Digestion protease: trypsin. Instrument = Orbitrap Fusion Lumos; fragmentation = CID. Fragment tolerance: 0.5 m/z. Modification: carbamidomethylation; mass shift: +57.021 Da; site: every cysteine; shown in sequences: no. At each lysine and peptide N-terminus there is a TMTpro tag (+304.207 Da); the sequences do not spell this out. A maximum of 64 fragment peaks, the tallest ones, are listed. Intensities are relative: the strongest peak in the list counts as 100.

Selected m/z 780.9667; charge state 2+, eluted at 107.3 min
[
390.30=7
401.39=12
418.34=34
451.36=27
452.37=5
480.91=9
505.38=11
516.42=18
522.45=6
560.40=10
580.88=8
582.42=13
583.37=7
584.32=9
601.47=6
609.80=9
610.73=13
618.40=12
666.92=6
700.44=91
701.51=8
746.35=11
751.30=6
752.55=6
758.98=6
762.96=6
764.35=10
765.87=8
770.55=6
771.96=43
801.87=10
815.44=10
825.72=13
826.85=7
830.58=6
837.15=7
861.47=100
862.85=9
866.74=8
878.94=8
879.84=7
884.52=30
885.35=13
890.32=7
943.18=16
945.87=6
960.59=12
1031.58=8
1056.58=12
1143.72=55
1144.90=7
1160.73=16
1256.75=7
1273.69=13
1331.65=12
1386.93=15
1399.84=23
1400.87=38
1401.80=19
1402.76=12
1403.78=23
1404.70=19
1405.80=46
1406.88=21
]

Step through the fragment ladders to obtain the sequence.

Precursor: m/z 780.9667; charge: 2+; neutral mass: 1559.919 Da.

y-ion ladder, read starting at the C-terminus, from H2O plus a proton (19.018):
y(n) 401.39: +382.37 = a gap of unknown composition
y(n) 601.47: +200.08 = a mass that would fit A + E, or L/I + S, or T + V
y(n) 700.44: +98.97 = V
y(n) 815.44: +115.00 = D
y(n) 1056.58: +241.14 = a mass that would fit L/I + Q
y(n) 1143.72: +87.14 = S
Taking the last y ion from MH+ leaves 417.21 = L/I with the terminal +304.21

b series, N-terminal residue first, counted from a proton (1.007):
b1 418.34: +417.33 = L/I with the terminal +304.21
b2 505.38: +87.04 = S
b3 618.40: +113.02 = L/I
b4 746.35: +127.95 = Q
b5 861.47: +115.12 = D
b6 960.59: +99.12 = V
b7 1031.58: +70.99 = A
b8 1160.73: +129.15 = E
b9 1273.69: +112.96 = L/I
b10 1386.93: +113.24 = L/I
From the last b ion to the whole peptide (MH+ - H2O): 155.99 = R

Sequence matched: LSLQDVAELIR (theoretical mass 1559.921 Da). These steps cannot tell L from I.

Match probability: 99%
What each peak is:
m/z 401.39: y3
m/z 601.47: y5
m/z 700.44: y6
m/z 815.44: y7
m/z 1056.58: y9
m/z 1143.72: y10
m/z 418.34: b1
m/z 505.38: b2
m/z 618.40: b3
m/z 746.35: b4
m/z 861.47: b5
m/z 960.59: b6
m/z 1031.58: b7
m/z 1160.73: b8
m/z 1273.69: b9
m/z 1386.93: b10
m/z 584.32: y5-NH3
m/z 1256.75: b9-NH3
m/z 390.30: a1
m/z 771.96: precursor-H2O++
m/z 701.51: y6 13C
m/z 1144.90: y10 13C